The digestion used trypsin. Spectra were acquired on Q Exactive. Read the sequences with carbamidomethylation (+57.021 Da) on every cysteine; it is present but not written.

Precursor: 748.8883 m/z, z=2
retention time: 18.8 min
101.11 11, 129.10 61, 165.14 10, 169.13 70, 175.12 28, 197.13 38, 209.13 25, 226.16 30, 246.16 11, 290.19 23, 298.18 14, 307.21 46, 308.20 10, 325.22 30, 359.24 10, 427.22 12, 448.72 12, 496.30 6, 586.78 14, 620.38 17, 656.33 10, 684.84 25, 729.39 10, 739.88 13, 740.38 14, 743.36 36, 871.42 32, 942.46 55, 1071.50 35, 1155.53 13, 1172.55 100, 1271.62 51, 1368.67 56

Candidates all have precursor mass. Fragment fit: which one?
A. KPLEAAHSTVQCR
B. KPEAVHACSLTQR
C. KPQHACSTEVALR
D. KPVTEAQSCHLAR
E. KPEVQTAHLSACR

Select D (KPVTEAQSCHLAR).

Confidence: 99%
Annotated peaks: 175.12 y1, 246.16 y2, 359.24 y3, 496.30 y4, 656.33 y5, 743.36 y6, 871.42 y7, 942.46 y8, 1071.50 y9, 1172.55 y10, 586.78 y10++, 1271.62 y11, 1368.67 y12, 684.84 y12++, 226.16 b2, 325.22 b3, 1155.53 y10-NH3, 209.13 b2-NH3, 307.21 b3-H2O, 308.20 b3-NH3, 101.11 a1, 739.88 precursor-H2O++, 740.38 precursor-NH3++, 169.13 internal-PV-CO, 197.13 internal-PV, 298.18 internal-PVT, 427.22 internal-PVTE